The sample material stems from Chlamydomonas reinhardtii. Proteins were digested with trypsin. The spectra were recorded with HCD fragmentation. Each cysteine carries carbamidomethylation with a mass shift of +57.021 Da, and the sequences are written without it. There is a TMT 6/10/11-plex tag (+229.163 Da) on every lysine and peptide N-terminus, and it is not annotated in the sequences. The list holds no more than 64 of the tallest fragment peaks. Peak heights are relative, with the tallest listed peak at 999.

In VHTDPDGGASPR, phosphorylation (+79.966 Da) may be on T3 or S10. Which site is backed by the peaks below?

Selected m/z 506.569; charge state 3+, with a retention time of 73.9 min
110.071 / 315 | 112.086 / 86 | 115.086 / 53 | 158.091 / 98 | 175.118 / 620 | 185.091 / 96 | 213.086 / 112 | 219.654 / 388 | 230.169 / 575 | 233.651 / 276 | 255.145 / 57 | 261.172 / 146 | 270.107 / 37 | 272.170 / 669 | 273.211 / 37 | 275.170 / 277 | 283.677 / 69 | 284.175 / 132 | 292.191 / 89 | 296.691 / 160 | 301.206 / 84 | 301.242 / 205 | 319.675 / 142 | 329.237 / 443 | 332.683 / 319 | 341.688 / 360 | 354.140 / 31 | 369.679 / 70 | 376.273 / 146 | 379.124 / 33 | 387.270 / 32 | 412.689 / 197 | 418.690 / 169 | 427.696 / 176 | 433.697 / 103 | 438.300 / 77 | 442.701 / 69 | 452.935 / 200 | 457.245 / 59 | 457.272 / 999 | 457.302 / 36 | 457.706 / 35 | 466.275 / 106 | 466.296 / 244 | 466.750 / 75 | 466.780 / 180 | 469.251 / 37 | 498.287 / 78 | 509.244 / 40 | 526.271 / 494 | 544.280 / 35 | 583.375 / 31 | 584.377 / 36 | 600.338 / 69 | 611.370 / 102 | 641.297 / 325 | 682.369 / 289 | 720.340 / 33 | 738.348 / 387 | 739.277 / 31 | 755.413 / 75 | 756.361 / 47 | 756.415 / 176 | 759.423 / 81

S10 is the modified position, so the peptide reads VHTDPDGGAS[Phospho]PR. Agreement with b3^2 at 284.175, b4^2 at 341.688 and b4 at 682.369 is found for S10 but not for T3.

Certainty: firm, 99%
Ion assignments: 272.170 y2, 175.118 y1, 230.169 intact tag, 526.271 y6-98, 329.237 b1, 738.348 y8-98, 341.688 b4^2, 641.297 y7-98, 332.683 b4-18^2, 110.071 H immonium, 682.369 b4, 275.170 b3-18^2, 233.651 b2^2, 466.296 b2, 301.242 a1, 284.175 b3^2, 213.086 DP internal, 158.091 y1-17, 185.091 DP-28 internal, 112.086 R-17 immonium, 438.300 a2, 369.679 y8-98^2, 255.145 y2-17, 469.251 y5-98, 270.107 PDG internal, 354.140 HTD internal, 739.277 y7